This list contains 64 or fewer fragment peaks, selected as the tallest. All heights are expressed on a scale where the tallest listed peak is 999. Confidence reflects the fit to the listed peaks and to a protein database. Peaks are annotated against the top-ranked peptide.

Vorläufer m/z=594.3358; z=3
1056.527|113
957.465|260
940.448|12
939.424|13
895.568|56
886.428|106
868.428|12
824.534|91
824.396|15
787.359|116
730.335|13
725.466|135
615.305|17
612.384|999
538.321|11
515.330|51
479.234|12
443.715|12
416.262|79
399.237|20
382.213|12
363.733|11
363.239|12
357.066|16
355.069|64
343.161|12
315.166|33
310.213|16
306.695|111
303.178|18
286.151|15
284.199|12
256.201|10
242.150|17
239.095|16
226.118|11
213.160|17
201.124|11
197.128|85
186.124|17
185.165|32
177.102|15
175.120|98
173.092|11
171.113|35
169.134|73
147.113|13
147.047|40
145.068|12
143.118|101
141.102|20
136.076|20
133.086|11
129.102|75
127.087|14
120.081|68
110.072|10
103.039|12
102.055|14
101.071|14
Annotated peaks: 175.120 -> y1 | 303.178 -> y2 | 416.262 -> y3 | 515.330 -> y4 | 612.384 -> y5 | 306.695 -> y5 2+ | 725.466 -> y6 | 363.239 -> y6 2+ | 824.534 -> y7 | 895.568 -> y8 | 186.124 -> b1 | 315.166 -> b2 | 615.305 -> b5 | 730.335 -> b6 | 787.359 -> b7 | 886.428 -> b8 | 443.715 -> b8 2+ | 957.465 -> b9 | 479.234 -> b9 2+ | 1056.527 -> b10 | 286.151 -> y2-NH3 | 399.237 -> y3-NH3 | 868.428 -> b8-H2O | 940.448 -> b9-NH3 | 143.118 -> internal-VA-CO | 169.134 -> internal-PV-CO | 171.113 -> internal-VA | 173.092 -> internal-TA | 185.165 -> internal-VI-CO | 197.128 -> internal-PV | 213.160 -> internal-VI | 242.150 -> internal-LQ | 284.199 -> internal-AVI | 310.213 -> internal-VIP | 343.161 -> internal-ADGV | 101.071 -> Q immonium | 102.055 -> E immonium
Candidate: [+57.0215]-KEQTADGVAVIPVLQR [low]; alternatively KE[+57.0215]QTADGVAVIPVLQR [very low]
Protein: ADP-sugar pyrophosphatase (NUDT5, Q9UKK9) | Protein's organism: Homo sapiens | Observed mass: 1779.986 Da

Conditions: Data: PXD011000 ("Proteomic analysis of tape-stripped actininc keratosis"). The sample under study is from Homo sapiens. The sample: material: skin stratum corneum (tape strip); clinical group: normal skin. Protease used: trypsin. Which instrument and fragmentation? Q Exactive and HCD.